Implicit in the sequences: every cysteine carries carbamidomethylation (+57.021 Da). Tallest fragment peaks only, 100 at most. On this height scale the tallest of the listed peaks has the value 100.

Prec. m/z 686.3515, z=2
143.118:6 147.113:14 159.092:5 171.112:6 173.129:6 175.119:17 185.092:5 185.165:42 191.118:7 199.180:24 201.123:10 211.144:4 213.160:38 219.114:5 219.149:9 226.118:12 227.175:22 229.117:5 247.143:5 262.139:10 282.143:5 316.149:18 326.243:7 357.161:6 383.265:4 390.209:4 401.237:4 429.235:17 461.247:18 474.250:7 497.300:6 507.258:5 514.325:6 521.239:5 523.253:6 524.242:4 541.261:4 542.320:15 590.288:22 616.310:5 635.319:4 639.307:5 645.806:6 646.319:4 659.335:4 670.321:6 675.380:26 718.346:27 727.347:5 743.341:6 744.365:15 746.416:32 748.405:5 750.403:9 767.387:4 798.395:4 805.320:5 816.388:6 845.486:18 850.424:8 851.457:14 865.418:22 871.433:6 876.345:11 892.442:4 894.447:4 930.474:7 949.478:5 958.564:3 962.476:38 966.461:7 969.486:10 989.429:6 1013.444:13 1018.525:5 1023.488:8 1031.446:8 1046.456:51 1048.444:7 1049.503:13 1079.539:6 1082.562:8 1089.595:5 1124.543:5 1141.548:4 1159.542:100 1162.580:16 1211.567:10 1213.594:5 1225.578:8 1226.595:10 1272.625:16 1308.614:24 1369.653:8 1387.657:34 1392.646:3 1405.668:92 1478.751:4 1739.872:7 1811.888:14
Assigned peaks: 1159.54 = y10+, 1046.46 = y9+, 185.17 = a2+, 213.16 = b2+, 1272.63 = y11+, 147.11 = y1+, 851.46 = b8+, 876.35 = y7+, 262.14 = y2+, 1225.58 = b11+, 326.24 = b3+, 989.43 = y8+, 805.32 = y6+, 521.24 = y4+, 383.27 = b4+
Hits:
#1 VIIGLAFDCVDK + a sodium ion in place of a proton (+21.982 Da) (site open) [90%]
Protein match: Nidogen-1 (NID1, P14543); Location: 979-990; Species: Homo sapiens

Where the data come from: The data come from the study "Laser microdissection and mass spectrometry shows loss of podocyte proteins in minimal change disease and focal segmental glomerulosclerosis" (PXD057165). Organism of origin: Homo sapiens. The sample: material: kidney glomeruli (laser-microdissected, FFPE biopsy); clinical group: membranous nephropathy. Digestion enzyme: trypsin. Instrument: Q Exactive.